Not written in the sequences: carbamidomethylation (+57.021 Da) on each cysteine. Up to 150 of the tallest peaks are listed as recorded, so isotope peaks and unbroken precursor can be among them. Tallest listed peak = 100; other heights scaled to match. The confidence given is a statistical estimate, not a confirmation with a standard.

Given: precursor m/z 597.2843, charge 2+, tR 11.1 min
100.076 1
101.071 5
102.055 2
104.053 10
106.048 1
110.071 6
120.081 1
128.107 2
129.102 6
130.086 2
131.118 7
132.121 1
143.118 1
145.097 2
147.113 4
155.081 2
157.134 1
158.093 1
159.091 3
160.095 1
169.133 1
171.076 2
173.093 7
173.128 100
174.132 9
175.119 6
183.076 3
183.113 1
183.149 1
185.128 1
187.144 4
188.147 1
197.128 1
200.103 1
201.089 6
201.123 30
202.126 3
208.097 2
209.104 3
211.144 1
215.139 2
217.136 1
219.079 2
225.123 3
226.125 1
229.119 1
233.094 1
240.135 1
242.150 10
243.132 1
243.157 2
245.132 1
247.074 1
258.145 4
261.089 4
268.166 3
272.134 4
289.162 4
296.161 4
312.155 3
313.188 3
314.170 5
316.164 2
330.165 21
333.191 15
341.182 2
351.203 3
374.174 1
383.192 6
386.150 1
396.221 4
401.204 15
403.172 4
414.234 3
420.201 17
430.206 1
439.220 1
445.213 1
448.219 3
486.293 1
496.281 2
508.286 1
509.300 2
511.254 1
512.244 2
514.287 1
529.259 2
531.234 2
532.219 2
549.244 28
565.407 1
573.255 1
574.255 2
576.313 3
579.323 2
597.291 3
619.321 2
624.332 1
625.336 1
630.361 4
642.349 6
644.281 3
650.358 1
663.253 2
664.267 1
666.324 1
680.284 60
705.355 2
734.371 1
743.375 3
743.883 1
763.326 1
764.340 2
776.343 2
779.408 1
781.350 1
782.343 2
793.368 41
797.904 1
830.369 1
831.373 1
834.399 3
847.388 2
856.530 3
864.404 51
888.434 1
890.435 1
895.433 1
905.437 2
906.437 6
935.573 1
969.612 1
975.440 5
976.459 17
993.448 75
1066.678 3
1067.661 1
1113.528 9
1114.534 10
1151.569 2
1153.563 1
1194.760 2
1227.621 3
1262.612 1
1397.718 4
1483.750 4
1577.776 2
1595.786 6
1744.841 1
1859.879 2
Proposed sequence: SIEALMEMNR
ID confidence: almost certain
Mods: none
Precursor mass error: -3.3 ppm
Matched intensity: 66%
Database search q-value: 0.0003
Measured neutral mass: 1192.554 Da
Order not fixed by the main ion series: S1-I2
Peak assignments: 175.119 -> y1 +R | 289.162 -> y2 +N | 420.201 -> y3 +M | 549.244 -> y4 +E | 680.284 -> y5 +M | 793.368 -> y6 +L | 864.404 -> y7 +A | 993.448 -> y8 +E | 201.123 -> b2 +SI | 330.165 -> b3 +E | 401.204 -> b4 +A | 514.287 -> b5 +L | 158.093 -> y1-NH3 | 272.134 -> y2-NH3 | 403.172 -> y3-NH3 | 531.234 -> y4-H2O | 532.219 -> y4-NH3 | 663.253 -> y5-NH3 | 776.343 -> y6-NH3 | 975.440 -> y8-H2O | 183.113 -> b2-H2O | 312.155 -> b3-H2O | 383.192 -> b4-H2O | 496.281 -> b5-H2O | 173.128 -> a2 | 486.293 -> a5 | 157.134 -> internal AL-CO | 185.128 -> internal AL | 215.139 -> internal IE-CO | 217.136 -> internal LM-CO | 225.123 -> internal IE-H2O | 233.094 -> internal ME-CO | 243.132 -> internal IE | 245.132 -> internal LM | 261.089 -> internal ME | 296.161 -> internal IEA-H2O | 314.170 -> internal IEA | 374.174 -> internal LME | 445.213 -> internal EALM | 102.055 -> E immonium | 104.053 -> M immonium | 174.132 -> a2 iso1 | 202.126 -> b2 iso1 | 226.125 -> internal IE-H2O iso1
Another precursor seems to contribute: LQATLDMQSGIIHAAEEKDWK/4 at m/z 596.80, with 147.113 -> y1 | 242.150 -> b2 | 313.188 -> b3 | 333.191 -> y2 | 414.234 -> b4 | 448.219 -> y3 | 576.313 -> y4 | 642.349 -> b6 | 705.355 -> y5 | 834.399 -> y6 | 905.437 -> y7 | 1113.528 -> y9 | 1483.750 -> y13

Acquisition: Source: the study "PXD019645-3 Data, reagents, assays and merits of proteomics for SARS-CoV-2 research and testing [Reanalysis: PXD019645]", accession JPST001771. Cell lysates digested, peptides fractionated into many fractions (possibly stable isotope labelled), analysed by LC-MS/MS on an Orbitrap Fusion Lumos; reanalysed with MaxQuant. Conditions of this sample: material: cells. Proteins were proteolysed with trypsin. For these measurements the instrument was Orbitrap Fusion Lumos.